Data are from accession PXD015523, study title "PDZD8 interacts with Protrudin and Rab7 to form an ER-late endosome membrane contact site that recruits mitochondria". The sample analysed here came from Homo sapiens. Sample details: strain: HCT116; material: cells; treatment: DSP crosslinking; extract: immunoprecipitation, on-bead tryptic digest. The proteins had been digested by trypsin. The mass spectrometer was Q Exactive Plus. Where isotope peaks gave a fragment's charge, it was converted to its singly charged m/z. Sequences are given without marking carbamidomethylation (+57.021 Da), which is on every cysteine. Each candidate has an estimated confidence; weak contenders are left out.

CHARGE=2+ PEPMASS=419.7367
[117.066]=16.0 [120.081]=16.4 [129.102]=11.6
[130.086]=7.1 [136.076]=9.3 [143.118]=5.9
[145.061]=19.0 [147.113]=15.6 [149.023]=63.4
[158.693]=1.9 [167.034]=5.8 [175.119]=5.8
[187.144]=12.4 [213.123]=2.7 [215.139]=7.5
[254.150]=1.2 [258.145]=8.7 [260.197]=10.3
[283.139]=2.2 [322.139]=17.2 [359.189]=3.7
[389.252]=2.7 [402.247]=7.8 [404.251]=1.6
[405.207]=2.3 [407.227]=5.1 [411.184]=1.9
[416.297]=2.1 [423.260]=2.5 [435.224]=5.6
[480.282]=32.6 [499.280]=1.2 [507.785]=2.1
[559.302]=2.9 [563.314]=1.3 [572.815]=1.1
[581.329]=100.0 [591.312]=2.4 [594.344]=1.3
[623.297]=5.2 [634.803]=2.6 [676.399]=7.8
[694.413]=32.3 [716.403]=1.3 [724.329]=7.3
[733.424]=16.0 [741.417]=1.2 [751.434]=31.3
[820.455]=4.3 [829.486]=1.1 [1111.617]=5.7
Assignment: SGLTGYIK, 99%
Theoretical neutral mass: 837.4596 Da
Share of listed intensity explained: 69%
Source protein: Signal recognition particle subunit SRP68 (SRP68, Q9UHB9)
Residues: 613-620
Taxon: Homo sapiens
Precursor neutral mass: 837.459 Da
Order taken from the database: none
Peak assignments: y5 581.329, y4 480.282, y6 694.413, y7 751.434, b2 145.061, int(TGY) 322.139, a2 117.066, y7-H2O 733.424, y1 147.113, int(LT-CO) 187.144, y1-H2O 129.102, y2 260.197, immonium Y 136.076, b3 258.145, y6-H2O 676.399, int(LT) 215.139, y1-NH3 130.086, int(LTGY) 435.224, b4 359.189, y3 423.260, y5-H2O 563.314